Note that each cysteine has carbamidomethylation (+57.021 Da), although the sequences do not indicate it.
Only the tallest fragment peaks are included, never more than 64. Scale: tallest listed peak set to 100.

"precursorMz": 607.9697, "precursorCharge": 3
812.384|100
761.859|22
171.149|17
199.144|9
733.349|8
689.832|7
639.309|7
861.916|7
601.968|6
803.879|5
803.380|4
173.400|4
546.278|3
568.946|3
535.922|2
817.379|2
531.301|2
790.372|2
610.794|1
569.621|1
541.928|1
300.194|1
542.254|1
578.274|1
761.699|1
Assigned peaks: y16^2 812.38, y15^2 761.86, a2 171.15, b2 199.14, y13^2 689.83, y12^2 639.31, y17^2 861.92, precursor-H2O^3 601.97, y16-H2O^2 M+1 803.88, y16-H2O^2 803.38, y10^2 546.28, y4 531.30, y11^2 610.79, y16^3 541.93, b3 300.19
Interpretation: VVTGSTGESGTLSDAERR
Assignment confidence: 99%
Modifications: none
Explained intensity: 89%
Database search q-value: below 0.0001
Source protein: 4-hydroxy-tetrahydrodipicolinate synthase (dapA1, A0A0D8FWS0)
Measured neutral mass: 1820.887 Da
Peptide ends: one end was not made by the enzyme

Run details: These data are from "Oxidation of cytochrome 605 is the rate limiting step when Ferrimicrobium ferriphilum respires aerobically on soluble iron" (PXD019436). The sample was prepared from Ferrimicrobium acidiphilum DSM 19497. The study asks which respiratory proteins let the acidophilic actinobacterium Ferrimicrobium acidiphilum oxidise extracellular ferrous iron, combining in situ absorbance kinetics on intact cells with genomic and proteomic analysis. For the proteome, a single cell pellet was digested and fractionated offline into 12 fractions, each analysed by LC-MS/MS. Sample details: run type: fraction series; strain: DSM 19497; material: cells; fraction: basic reverse phase fraction 04. Enzyme: trypsin. The mass spectrometer used was Orbitrap Fusion, with HCD as the fragmentation method.